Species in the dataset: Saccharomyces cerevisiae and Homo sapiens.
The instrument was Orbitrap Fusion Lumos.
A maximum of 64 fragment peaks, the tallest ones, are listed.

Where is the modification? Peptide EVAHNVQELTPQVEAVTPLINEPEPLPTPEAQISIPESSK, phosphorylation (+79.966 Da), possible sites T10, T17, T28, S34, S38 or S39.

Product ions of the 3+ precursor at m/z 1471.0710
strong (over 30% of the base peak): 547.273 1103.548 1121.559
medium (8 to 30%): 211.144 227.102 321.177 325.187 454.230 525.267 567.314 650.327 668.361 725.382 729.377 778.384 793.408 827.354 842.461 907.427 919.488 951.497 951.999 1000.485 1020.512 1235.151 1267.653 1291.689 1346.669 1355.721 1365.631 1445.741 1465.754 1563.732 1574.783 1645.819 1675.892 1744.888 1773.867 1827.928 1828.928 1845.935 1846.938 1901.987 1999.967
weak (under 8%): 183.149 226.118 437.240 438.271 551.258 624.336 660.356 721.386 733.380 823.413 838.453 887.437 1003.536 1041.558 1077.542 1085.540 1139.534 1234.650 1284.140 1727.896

Modified at S34: EVAHNVQELTPQVEAVTPLINEPEPLPTPEAQIS[+79.9663]IPESSK. Agreement with y3 at 321.177, y5 at 547.273 and y6 at 660.356 is found for S34 but not for S38. For y3 at 321.177, y5 at 547.273 and y6 at 660.356, S34 gives a match and placement on S39 gives none. Compatible with y7 at 827.354, y10 at 1139.534 and y12 at 1365.631: S34. Not compatible: T28.

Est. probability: 0.99
Peak identities: 321.177 = y3, 547.273 = y5, 660.356 = y6, 827.354 = y7, 1139.534 = y10, 1365.631 = y12, 1563.732 = y14, 1773.867 = y16, 887.437 = y16^2, 1999.967 = y18, 1000.485 = y18^2, 551.258 = b5, 650.327 = b6, 778.384 = b7, 907.427 = b8, 1020.512 = b9, 1121.559 = b10, 1346.669 = b12, 1445.741 = b13, 1574.783 = b14, 1645.819 = b15, 823.413 = b15^2, 1744.888 = b16, 1845.935 = b17, 729.377 = y7-98, 842.461 = y8-98, 1041.558 = y10-98, 1267.653 = y12-98, 1465.754 = y14-98, 733.380 = y14-98^2, 1675.892 = y16-98, 838.453 = y16-98^2, 1901.987 = y18-98, 951.497 = y18-98^2, 1234.650 = y23-98^2, 1103.548 = b10-18, 1827.928 = b17-18, 183.149 = int. PL-28, 211.144 = int. PL, 226.118 = int. PQ, 227.102 = int. EP, 325.187 = int. PQV, 437.240 = int. PEPL, 438.271 = int. PLIN, 454.230 = int. PQVE, 525.267 = int. PQVEA, 567.314 = int. PLINE, 624.336 = int. PQVEAV, 951.999 = y18-98^2 13C, 1235.151 = y23-98^2 13C, 1828.928 = b17-18 13C, 1846.938 = b17 13C